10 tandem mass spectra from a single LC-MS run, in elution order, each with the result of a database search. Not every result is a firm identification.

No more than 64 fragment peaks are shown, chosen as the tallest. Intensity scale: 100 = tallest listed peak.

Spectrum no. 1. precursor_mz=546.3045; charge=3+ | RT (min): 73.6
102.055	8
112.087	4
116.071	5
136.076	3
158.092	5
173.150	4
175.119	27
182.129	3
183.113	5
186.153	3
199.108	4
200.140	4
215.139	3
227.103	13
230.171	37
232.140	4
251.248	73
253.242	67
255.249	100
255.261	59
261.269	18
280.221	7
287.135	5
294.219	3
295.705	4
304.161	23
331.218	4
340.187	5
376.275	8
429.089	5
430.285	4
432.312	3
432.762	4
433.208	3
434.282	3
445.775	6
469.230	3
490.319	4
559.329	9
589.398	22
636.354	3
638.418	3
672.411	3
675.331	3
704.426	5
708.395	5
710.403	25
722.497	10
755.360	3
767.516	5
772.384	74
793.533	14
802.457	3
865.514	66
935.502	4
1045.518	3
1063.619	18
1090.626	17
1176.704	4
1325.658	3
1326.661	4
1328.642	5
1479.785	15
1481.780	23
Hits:
1. (tmt)-K(tmt)YDPELEER (0.99)
Share of listed intensity explained: 32%
Organism: Cyprinodon variegatus
Matched peaks:
102.055	8	immonium E
112.087	4	immonium R-NH3
116.071	5	n/a
136.076	3	immonium Y
158.092	5	y1-NH3
173.150	4	n/a
175.119	27	y1
182.129	3	n/a
183.113	5	n/a
186.153	3	n/a
199.108	4	n/a
200.140	4	n/a
215.139	3	n/a
227.103	13	n/a
230.171	37	intact tag
232.140	4	n/a
251.248	73	n/a
253.242	67	n/a
255.249	100	n/a
255.261	59	n/a
261.269	18	n/a
280.221	7	n/a
287.135	5	y2-NH3
294.219	3	b1^2
295.705	4	n/a
304.161	23	y2
331.218	4	n/a
340.187	5	int(PEL)
376.275	8	n/a
429.089	5	n/a
430.285	4	n/a
432.312	3	n/a
432.762	4	n/a
433.208	3	y3
434.282	3	n/a
445.775	6	n/a
469.230	3	int(PELE)
490.319	4	n/a
559.329	9	n/a
589.398	22	n/a
636.354	3	n/a
638.418	3	n/a
672.411	3	n/a
675.331	3	y5
704.426	5	n/a
708.395	5	n/a
710.403	25	n/a
722.497	10	a2
755.360	3	y6-NH3
767.516	5	n/a
772.384	74	y6
793.533	14	n/a
802.457	3	n/a
865.514	66	b3
935.502	4	n/a
1045.518	3	n/a
1063.619	18	n/a
1090.626	17	n/a
1176.704	4	n/a
1325.658	3	n/a
1326.661	4	n/a
1328.642	5	n/a
1479.785	15	n/a
1481.780	23	n/a

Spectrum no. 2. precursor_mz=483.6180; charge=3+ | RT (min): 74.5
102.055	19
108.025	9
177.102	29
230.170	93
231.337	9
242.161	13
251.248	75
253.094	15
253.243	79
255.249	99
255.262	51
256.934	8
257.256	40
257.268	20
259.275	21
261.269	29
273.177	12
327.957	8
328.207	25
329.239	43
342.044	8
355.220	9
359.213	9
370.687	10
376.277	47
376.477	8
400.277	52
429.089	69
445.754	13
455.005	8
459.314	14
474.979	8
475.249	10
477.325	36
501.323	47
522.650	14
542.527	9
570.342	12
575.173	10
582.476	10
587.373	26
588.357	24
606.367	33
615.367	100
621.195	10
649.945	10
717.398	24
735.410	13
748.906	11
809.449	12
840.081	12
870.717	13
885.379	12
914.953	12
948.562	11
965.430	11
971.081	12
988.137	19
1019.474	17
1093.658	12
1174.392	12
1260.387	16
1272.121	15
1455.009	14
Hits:
1. (tmt)-VATNVEETK(tmt) (0.99)
Share of listed intensity explained: 37%
Organism: Cyprinodon variegatus
Matched peaks:
102.055	19	immonium E
108.025	9	n/a
177.102	29	n/a
230.170	93	intact tag
231.337	9	n/a
242.161	13	n/a
251.248	75	n/a
253.094	15	n/a
253.243	79	n/a
255.249	99	n/a
255.262	51	n/a
256.934	8	n/a
257.256	40	n/a
257.268	20	n/a
259.275	21	n/a
261.269	29	n/a
273.177	12	n/a
327.957	8	n/a
328.207	25	n/a
329.239	43	b1
342.044	8	n/a
355.220	9	n/a
359.213	9	n/a
370.687	10	n/a
376.277	47	y1
376.477	8	n/a
400.277	52	b2
429.089	69	n/a
445.754	13	n/a
455.005	8	n/a
459.314	14	y2-H2O
474.979	8	n/a
475.249	10	n/a
477.325	36	y2
501.323	47	b3
522.650	14	n/a
542.527	9	n/a
570.342	12	n/a
575.173	10	n/a
582.476	10	n/a
587.373	26	a4
588.357	24	y3-H2O
606.367	33	y3
615.367	100	b4
621.195	10	n/a
649.945	10	n/a
717.398	24	y4-H2O
735.410	13	y4
748.906	11	n/a
809.449	12	n/a
840.081	12	n/a
870.717	13	n/a
885.379	12	n/a
914.953	12	n/a
948.562	11	n/a
965.430	11	n/a
971.081	12	n/a
988.137	19	n/a
1019.474	17	n/a
1093.658	12	n/a
1174.392	12	n/a
1260.387	16	n/a
1272.121	15	n/a
1455.009	14	n/a

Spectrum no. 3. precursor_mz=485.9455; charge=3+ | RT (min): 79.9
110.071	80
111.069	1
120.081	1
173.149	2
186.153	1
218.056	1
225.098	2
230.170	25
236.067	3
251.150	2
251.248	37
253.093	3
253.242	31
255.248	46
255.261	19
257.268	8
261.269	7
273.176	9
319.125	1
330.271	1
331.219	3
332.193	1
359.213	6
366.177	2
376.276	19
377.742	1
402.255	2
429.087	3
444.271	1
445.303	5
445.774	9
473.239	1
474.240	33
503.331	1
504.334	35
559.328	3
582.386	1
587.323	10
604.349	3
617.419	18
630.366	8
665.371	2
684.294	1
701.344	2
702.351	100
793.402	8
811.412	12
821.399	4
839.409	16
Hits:
1. (tmt)-EDLDHLQK(tmt) (0.99)
Share of listed intensity explained: 63%
Matched peaks:
110.071	80	immonium H
111.069	1	n/a
120.081	1	n/a
173.149	2	n/a
186.153	1	n/a
218.056	1	n/a
225.098	2	int(DH-CO)
230.170	25	intact tag
236.067	3	n/a
251.150	2	int(HL)
251.248	37	n/a
253.093	3	int(DH)
253.242	31	n/a
255.248	46	n/a
255.261	19	n/a
257.268	8	n/a
261.269	7	n/a
273.176	9	n/a
319.125	1	n/a
330.271	1	n/a
331.219	3	a1
332.193	1	n/a
359.213	6	b1
366.177	2	int(LDH)
376.276	19	y1
377.742	1	y4^2
402.255	2	n/a
429.087	3	n/a
444.271	1	n/a
445.303	5	n/a
445.774	9	n/a
473.239	1	n/a
474.240	33	b2
503.331	1	n/a
504.334	35	y2
559.328	3	a3
582.386	1	n/a
587.323	10	b3
604.349	3	n/a
617.419	18	y3
630.366	8	n/a
665.371	2	n/a
684.294	1	n/a
701.344	2	n/a
702.351	100	b4
793.402	8	n/a
811.412	12	a5
821.399	4	b5-H2O
839.409	16	b5

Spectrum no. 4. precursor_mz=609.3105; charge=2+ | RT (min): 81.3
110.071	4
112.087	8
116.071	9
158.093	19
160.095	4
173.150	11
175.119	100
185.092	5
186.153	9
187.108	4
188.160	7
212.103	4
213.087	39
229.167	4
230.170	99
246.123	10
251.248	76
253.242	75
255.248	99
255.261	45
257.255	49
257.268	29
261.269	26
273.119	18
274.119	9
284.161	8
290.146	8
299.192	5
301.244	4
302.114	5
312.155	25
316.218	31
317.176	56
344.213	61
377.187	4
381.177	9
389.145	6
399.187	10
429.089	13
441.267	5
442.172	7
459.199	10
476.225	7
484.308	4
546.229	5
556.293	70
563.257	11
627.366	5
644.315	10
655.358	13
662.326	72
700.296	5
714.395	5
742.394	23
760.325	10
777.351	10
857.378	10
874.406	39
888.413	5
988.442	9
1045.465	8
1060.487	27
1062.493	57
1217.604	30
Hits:
1. (tmt)-NPDVSWDR (0.99)
Share of listed intensity explained: 49%
Organism: Cyprinodon variegatus
Matched peaks:
110.071	4	n/a
112.087	8	immonium R-NH3
116.071	9	n/a
158.093	19	y1-NH3
160.095	4	n/a
173.150	11	n/a
175.119	100	y1
185.092	5	n/a
186.153	9	n/a
187.108	4	n/a
188.160	7	n/a
212.103	4	n/a
213.087	39	n/a
229.167	4	n/a
230.170	99	intact tag
246.123	10	n/a
251.248	76	n/a
253.242	75	n/a
255.248	99	n/a
255.261	45	n/a
257.255	49	n/a
257.268	29	n/a
261.269	26	n/a
273.119	18	y2-NH3
274.119	9	n/a
284.161	8	n/a
290.146	8	y2
299.192	5	n/a
301.244	4	n/a
302.114	5	n/a
312.155	25	int(PDV)
316.218	31	a1
317.176	56	n/a
344.213	61	b1
377.187	4	n/a
381.177	9	n/a
389.145	6	int(SWD)
399.187	10	int(PDVS)
429.089	13	n/a
441.267	5	b2
442.172	7	n/a
459.199	10	y3-NH3
476.225	7	y3
484.308	4	n/a
546.229	5	y4-NH3
556.293	70	b3
563.257	11	y4
627.366	5	a4
644.315	10	y5-H2O
655.358	13	b4
662.326	72	y5
700.296	5	int(PDVSWD)
714.395	5	a5
742.394	23	b5
760.325	10	y6-NH3
777.351	10	y6
857.378	10	y7-NH3
874.406	39	y7
888.413	5	n/a
988.442	9	n/a
1045.465	8	n/a
1060.487	27	n/a
1062.493	57	n/a
1217.604	30	parent

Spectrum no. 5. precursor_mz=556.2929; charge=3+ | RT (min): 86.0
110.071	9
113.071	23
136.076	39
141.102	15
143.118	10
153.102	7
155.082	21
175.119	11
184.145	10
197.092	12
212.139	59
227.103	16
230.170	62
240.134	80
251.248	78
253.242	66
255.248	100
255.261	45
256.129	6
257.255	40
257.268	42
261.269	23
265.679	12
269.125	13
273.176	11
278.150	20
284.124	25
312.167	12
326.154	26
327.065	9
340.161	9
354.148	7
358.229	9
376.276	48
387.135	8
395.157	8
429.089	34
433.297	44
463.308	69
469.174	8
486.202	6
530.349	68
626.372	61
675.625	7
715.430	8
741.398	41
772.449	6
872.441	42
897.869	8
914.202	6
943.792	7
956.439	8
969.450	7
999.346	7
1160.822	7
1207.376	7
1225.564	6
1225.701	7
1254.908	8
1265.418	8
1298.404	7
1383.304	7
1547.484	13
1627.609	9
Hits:
1. (ac)-SGPEVANTPGGGAPGK(tmt) (0.90)
Share of listed intensity explained: 19%
Matched peaks:
110.071	9	n/a
113.071	23	n/a
136.076	39	n/a
141.102	15	n/a
143.118	10	n/a
153.102	7	n/a
155.082	21	n/a
175.119	11	n/a
184.145	10	n/a
197.092	12	n/a
212.139	59	n/a
227.103	16	n/a
230.170	62	intact tag
240.134	80	n/a
251.248	78	n/a
253.242	66	n/a
255.248	100	n/a
255.261	45	n/a
256.129	6	a3
257.255	40	n/a
257.268	42	n/a
261.269	23	n/a
265.679	12	y3^2
269.125	13	n/a
273.176	11	n/a
278.150	20	n/a
284.124	25	b3
312.167	12	n/a
326.154	26	n/a
327.065	9	n/a
340.161	9	n/a
354.148	7	n/a
358.229	9	n/a
376.276	48	y1
387.135	8	n/a
395.157	8	b4-H2O
429.089	34	n/a
433.297	44	y2
463.308	69	n/a
469.174	8	n/a
486.202	6	n/a
530.349	68	y3
626.372	61	n/a
675.625	7	n/a
715.430	8	y6
741.398	41	n/a
772.449	6	y7
872.441	42	n/a
897.869	8	n/a
914.202	6	n/a
943.792	7	n/a
956.439	8	n/a
969.450	7	n/a
999.346	7	n/a
1160.822	7	n/a
1207.376	7	n/a
1225.564	6	n/a
1225.701	7	n/a
1254.908	8	n/a
1265.418	8	n/a
1298.404	7	n/a
1383.304	7	n/a
1547.484	13	n/a
1627.609	9	n/a

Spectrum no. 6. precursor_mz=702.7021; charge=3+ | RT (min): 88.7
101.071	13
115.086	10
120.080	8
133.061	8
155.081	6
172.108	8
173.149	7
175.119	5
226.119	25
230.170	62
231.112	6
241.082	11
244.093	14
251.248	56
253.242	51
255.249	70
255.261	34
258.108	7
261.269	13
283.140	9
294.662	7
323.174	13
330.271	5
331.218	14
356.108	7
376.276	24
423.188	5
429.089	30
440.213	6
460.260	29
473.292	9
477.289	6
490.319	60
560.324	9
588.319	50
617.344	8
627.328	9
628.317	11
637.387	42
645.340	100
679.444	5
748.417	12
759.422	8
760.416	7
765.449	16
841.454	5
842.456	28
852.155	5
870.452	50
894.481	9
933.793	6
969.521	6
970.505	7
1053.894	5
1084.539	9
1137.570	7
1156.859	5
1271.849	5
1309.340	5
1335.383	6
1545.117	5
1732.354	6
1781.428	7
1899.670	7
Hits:
1. (tmt)-TEQGPQVDQEQFNK(tmt) (0.99)
Share of listed intensity explained: 59%
Organism: Cyprinodon variegatus
Matched peaks:
101.071	13	immonium Q
115.086	10	n/a
120.080	8	immonium F
133.061	8	n/a
155.081	6	int(GP)
172.108	8	n/a
173.149	7	n/a
175.119	5	n/a
226.119	25	int(PQ)
230.170	62	intact tag
231.112	6	n/a
241.082	11	n/a
244.093	14	int(DQ)
251.248	56	n/a
253.242	51	n/a
255.249	70	n/a
255.261	34	n/a
258.108	7	int(EQ)
261.269	13	n/a
283.140	9	int(QGP)
294.662	7	n/a
323.174	13	n/a
330.271	5	n/a
331.218	14	b1
356.108	7	n/a
376.276	24	y1
423.188	5	n/a
429.089	30	n/a
440.213	6	int(PQVD)
460.260	29	b2
473.292	9	y2-NH3
477.289	6	n/a
490.319	60	y2
560.324	9	a3
588.319	50	b3
617.344	8	a4
627.328	9	b4-H2O
628.317	11	b4-NH3
637.387	42	y3
645.340	100	b4
679.444	5	n/a
748.417	12	y4-NH3
759.422	8	n/a
760.416	7	n/a
765.449	16	y4
841.454	5	n/a
842.456	28	a6
852.155	5	n/a
870.452	50	b6
894.481	9	y5
933.793	6	n/a
969.521	6	b7
970.505	7	n/a
1053.894	5	n/a
1084.539	9	b8
1137.570	7	y7
1156.859	5	n/a
1271.849	5	n/a
1309.340	5	n/a
1335.383	6	n/a
1545.117	5	n/a
1732.354	6	n/a
1781.428	7	n/a
1899.670	7	n/a

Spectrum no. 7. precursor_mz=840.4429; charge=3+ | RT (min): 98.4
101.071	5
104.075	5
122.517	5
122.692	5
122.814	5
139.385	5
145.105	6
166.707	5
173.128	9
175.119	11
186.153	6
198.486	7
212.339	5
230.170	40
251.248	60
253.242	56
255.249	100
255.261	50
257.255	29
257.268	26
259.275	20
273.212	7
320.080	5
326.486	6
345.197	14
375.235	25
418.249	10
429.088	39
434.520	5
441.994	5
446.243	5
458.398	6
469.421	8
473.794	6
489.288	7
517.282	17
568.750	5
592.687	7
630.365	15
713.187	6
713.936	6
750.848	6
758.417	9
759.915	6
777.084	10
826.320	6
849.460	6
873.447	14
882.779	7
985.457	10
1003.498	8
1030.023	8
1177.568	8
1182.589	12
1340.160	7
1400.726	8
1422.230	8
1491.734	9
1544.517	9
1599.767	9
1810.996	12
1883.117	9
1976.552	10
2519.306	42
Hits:
1. (tmt)-DTALQDELNK(tmt)QNSNDSLR (0.90)
Share of listed intensity explained: 26%
Organism: Cyprinodon variegatus
Matched peaks:
101.071	5	immonium Q
104.075	5	n/a
122.517	5	n/a
122.692	5	n/a
122.814	5	n/a
139.385	5	n/a
145.105	6	n/a
166.707	5	n/a
173.128	9	n/a
175.119	11	y1
186.153	6	n/a
198.486	7	n/a
212.339	5	n/a
230.170	40	intact tag
251.248	60	n/a
253.242	56	n/a
255.249	100	n/a
255.261	50	n/a
257.255	29	n/a
257.268	26	n/a
259.275	20	n/a
273.212	7	n/a
320.080	5	n/a
326.486	6	n/a
345.197	14	b1
375.235	25	y3
418.249	10	a2
429.088	39	n/a
434.520	5	n/a
441.994	5	n/a
446.243	5	b2
458.398	6	n/a
469.421	8	n/a
473.794	6	n/a
489.288	7	a3
517.282	17	b3
568.750	5	n/a
592.687	7	n/a
630.365	15	b4
713.187	6	n/a
713.936	6	n/a
750.848	6	n/a
758.417	9	b5
759.915	6	n/a
777.084	10	n/a
826.320	6	n/a
849.460	6	b11-NH3^2
873.447	14	b6
882.779	7	n/a
985.457	10	b7-NH3
1003.498	8	n/a
1030.023	8	n/a
1177.568	8	n/a
1182.589	12	n/a
1340.160	7	n/a
1400.726	8	n/a
1422.230	8	n/a
1491.734	9	n/a
1544.517	9	n/a
1599.767	9	n/a
1810.996	12	n/a
1883.117	9	n/a
1976.552	10	n/a
2519.306	42	parent

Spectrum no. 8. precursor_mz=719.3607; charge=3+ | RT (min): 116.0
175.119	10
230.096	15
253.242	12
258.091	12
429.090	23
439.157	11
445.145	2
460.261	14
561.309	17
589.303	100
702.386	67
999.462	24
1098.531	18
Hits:
1. (tmt)-TEEIPC(cam)VVGDEHVWTR (0.90)
Share of listed intensity explained: 89%
Matched peaks:
175.119	10	y1
230.096	15	int(PC(cam)-CO)
253.242	12	n/a
258.091	12	int(PC(cam))
429.090	23	n/a
439.157	11	int(GDEH)
445.145	2	n/a
460.261	14	b2
561.309	17	y4
589.303	100	b3
702.386	67	b4
999.462	24	y8
1098.531	18	y9

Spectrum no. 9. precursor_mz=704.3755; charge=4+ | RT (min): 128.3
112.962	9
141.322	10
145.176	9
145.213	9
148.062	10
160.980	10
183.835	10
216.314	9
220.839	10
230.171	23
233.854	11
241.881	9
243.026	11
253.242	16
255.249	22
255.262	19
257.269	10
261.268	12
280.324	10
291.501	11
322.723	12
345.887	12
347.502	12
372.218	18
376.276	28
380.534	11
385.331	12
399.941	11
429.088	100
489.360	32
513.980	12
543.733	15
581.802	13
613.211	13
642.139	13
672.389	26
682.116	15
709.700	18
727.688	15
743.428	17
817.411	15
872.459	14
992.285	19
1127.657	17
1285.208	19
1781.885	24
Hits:
1. (tmt)-AAAASAAEAGVPTPSADESEEALLK(tmt) (0.60)
2. other (0.40)
Matched peaks:
112.962	9	n/a
141.322	10	n/a
145.176	9	n/a
145.213	9	n/a
148.062	10	n/a
160.980	10	n/a
183.835	10	n/a
216.314	9	n/a
220.839	10	n/a
230.171	23	intact tag
233.854	11	n/a
241.881	9	n/a
243.026	11	n/a
253.242	16	n/a
255.249	22	n/a
255.262	19	n/a
257.269	10	n/a
261.268	12	n/a
280.324	10	n/a
291.501	11	n/a
322.723	12	n/a
345.887	12	n/a
347.502	12	n/a
372.218	18	n/a
376.276	28	y1
380.534	11	n/a
385.331	12	n/a
399.941	11	n/a
429.088	100	n/a
489.360	32	y2
513.980	12	n/a
543.733	15	n/a
581.802	13	n/a
613.211	13	n/a
642.139	13	n/a
672.389	26	b6
682.116	15	n/a
709.700	18	n/a
727.688	15	n/a
743.428	17	b7
817.411	15	n/a
872.459	14	n/a
992.285	19	n/a
1127.657	17	n/a
1285.208	19	n/a
1781.885	24	n/a

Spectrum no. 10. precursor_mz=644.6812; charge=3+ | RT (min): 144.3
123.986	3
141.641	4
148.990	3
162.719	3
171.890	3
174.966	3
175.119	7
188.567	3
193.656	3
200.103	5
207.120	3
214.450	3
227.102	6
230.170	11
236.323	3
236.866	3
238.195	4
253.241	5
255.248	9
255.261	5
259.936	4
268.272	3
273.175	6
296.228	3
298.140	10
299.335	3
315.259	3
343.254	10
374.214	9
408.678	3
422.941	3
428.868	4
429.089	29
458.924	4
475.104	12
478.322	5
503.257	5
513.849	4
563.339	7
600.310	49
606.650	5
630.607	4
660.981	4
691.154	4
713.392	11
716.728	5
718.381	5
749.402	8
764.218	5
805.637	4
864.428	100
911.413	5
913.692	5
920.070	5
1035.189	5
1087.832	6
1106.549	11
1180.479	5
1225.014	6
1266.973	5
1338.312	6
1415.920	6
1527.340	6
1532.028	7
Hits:
1. (tmt)-IYGADDIELLPEAQR (0.99)
Share of listed intensity explained: 51%
Matched peaks:
123.986	3	n/a
141.641	4	n/a
148.990	3	n/a
162.719	3	n/a
171.890	3	n/a
174.966	3	n/a
175.119	7	y1
188.567	3	n/a
193.656	3	n/a
200.103	5	int(AQ)
207.120	3	n/a
214.450	3	n/a
227.102	6	int(PE)
230.170	11	intact tag
236.323	3	n/a
236.866	3	n/a
238.195	4	n/a
253.241	5	n/a
255.248	9	n/a
255.261	5	n/a
259.936	4	n/a
268.272	3	n/a
273.175	6	n/a
296.228	3	n/a
298.140	10	int(PEA)
299.335	3	n/a
315.259	3	a1
343.254	10	b1
374.214	9	y3
408.678	3	n/a
422.941	3	n/a
428.868	4	n/a
429.089	29	n/a
458.924	4	n/a
475.104	12	n/a
478.322	5	a2
503.257	5	y4
513.849	4	n/a
563.339	7	b3
600.310	49	y5
606.650	5	n/a
630.607	4	n/a
660.981	4	n/a
691.154	4	n/a
713.392	11	y6
716.728	5	n/a
718.381	5	n/a
749.402	8	b5
764.218	5	n/a
805.637	4	n/a
864.428	100	b6
911.413	5	n/a
913.692	5	n/a
920.070	5	n/a
1035.189	5	n/a
1087.832	6	n/a
1106.549	11	b8
1180.479	5	n/a
1225.014	6	n/a
1266.973	5	n/a
1338.312	6	n/a
1415.920	6	n/a
1527.340	6	n/a
1532.028	7	n/a

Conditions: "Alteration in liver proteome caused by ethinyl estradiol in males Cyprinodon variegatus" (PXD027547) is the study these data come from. The material is from Cyprinodon variegatus. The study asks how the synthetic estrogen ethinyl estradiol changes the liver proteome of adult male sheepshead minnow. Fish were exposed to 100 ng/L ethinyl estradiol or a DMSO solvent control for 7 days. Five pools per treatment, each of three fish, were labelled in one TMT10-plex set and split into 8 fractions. Liver proteins extracted in urea/thiourea/CHAPS by sonication, acetone precipitated, trypsin digested, TMT10-plex labelled, pooled, high-pH reversed-phase fractionated into 8 fractions; nanoLC (EASY-nLC) ESI-MS/MS on LTQ Orbitrap Elite. The sample: run type: fraction series; material: liver; sex: male; TMT mix: 5 ethinyl estradiol 100 ng/L pools and 5 solvent control (DMSO) pools; time: 7 days exposure. Proteins were proteolysed with trypsin. The mass spectrometer used for acquisition was LTQ Orbitrap Elite.